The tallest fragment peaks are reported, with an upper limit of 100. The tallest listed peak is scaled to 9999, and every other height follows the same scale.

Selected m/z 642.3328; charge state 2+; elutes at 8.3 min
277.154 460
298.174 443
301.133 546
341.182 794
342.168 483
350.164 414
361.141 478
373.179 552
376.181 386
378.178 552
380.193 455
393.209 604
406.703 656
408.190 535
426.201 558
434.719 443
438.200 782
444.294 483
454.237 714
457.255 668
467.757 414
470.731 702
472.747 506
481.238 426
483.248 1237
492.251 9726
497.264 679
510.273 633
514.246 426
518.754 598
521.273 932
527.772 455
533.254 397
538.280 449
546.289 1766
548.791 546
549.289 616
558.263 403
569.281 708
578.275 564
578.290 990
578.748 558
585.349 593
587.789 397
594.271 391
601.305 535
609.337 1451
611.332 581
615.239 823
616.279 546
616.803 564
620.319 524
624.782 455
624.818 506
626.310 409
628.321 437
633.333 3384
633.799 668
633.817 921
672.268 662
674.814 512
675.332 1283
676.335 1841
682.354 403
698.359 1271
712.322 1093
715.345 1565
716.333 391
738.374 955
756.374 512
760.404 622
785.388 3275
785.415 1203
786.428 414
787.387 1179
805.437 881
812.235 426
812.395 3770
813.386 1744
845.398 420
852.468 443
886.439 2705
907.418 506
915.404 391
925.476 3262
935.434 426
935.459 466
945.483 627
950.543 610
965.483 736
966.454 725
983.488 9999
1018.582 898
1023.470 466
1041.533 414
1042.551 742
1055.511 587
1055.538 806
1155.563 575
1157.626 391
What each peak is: {"546.289": "y4", "675.332": "y5 +E", "812.395": "y6 +H", "406.703": "y6^2", "925.476": "y7 +I", "527.772": "y8^2 +E", "1155.563": "y9 +T", "578.290": "y9^2", "609.337": "b5", "738.374": "b6 +E", "454.237": "y7-18^2", "518.754": "y8-18^2", "569.281": "y9-18^2", "341.182": "b3-18", "342.168": "b3-17", "633.333": "parent-18^2", "633.817": "parent-17^2", "380.193": "int EIH", "481.238": "int TEIH"}
What it could be:
1) KTEIHEIEER 0.99
Modified residues: none
Error: -0.5 ppm
Explained intensity: 24%
Order not fixed by the main ion series: I7-R10

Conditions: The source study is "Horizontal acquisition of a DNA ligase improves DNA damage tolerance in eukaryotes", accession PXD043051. The biological material was derived from Adineta vaga. Sample conditions: material: whole animal soluble protein extract. Proteins were proteolysed with trypsin. MS/MS acquired on timsTOF Pro.